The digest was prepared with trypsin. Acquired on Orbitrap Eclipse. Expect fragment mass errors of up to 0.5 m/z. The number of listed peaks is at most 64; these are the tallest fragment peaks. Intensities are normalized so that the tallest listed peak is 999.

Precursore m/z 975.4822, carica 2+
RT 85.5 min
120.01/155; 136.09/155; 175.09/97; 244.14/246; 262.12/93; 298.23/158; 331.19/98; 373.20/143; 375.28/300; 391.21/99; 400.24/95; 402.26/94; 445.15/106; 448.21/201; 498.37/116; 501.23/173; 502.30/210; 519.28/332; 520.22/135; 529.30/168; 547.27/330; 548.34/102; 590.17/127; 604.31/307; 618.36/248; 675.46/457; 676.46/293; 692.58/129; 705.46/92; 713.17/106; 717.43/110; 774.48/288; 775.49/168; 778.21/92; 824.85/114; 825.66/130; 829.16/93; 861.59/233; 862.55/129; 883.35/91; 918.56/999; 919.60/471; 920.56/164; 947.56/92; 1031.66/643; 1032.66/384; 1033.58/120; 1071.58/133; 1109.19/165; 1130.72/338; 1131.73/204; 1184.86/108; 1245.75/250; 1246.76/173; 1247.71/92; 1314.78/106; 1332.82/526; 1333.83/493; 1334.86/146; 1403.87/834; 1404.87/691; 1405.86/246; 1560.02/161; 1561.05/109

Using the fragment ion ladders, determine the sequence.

For precursor m/z 975.4822 and charge 2+: neutral mass 1948.950 Da.

With water plus a proton (19.018) as the starting point, the y ladder from the C-terminus reads:
y1 175.09: +156.07 = R
y2 262.12: +87.03 = S
y3 375.28: +113.16 = L/I
y? 675.46: +300.18 = perhaps H + Y, or N + W (order unknown)
y? 774.48: +99.02 = V
y? 861.59: +87.11 = S
y? 918.56: +56.97 = G
y? 1031.66: +113.10 = L/I
y? 1130.72: +99.06 = V
y? 1245.75: +115.03 = D
y? 1332.82: +87.07 = S
y? 1403.87: +71.05 = A
y? 1560.02: +156.15 = perhaps R, or G + V (order unknown)
Subtract the last y ion from the whole peptide (MH+): 389.94 = residues not identified by this step

b ions, from the N-terminus, starting at a proton (1.007):
b? 244.14: +243.13 = perhaps D + K/Q, or E + N, or G + W, or R + S (order unknown)
b? 391.21: +147.07 = F
b? 448.21: +57.00 = G
b? 705.46: +257.25 = perhaps A + W, or C(+57.02) + P, or E + K/Q, or R + T (order unknown)

From b 448.21, y 1403.87 and the neutral mass: 98.88 = V

Sequence with mass gaps: <243.13>FGVASDVLGSV<300.18>LSR. Leu and Ile weigh the same, so both are written L.

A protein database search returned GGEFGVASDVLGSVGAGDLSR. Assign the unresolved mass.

Gap 243.13 -> GGE (243.086)
Gap 300.18 -> GAGD (300.107)
Peptide mass: 1948.949 Da (calculated).

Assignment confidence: 99%
Explained peaks: y1 = 175.09, y2 = 262.12, y3 = 375.28, y7 = 675.46, y8 = 774.48, y9 = 861.59, y10 = 918.56, y11 = 1031.66, y12 = 1130.72, y13 = 1245.75, y14 = 1332.82, y15 = 1403.87, y17 = 1560.02, b3 = 244.14, b4 = 391.21, b5 = 448.21, b8 = 705.46, b4-H2O = 373.20, b12-H2O = 1071.58, a6 = 519.28, b6-H2O or y5-H2O = 529.30, b6 or y5 = 547.27, b7 or y6 = 618.36, b15-H2O or y14-H2O = 1314.78, immonium F = 120.01, y8 isotope = 775.49, y9 isotope = 862.55, y12 isotope = 1131.73, y13 isotope = 1246.76, y14 isotope = 1333.83, y15 isotope = 1404.87, y17 isotope = 1561.05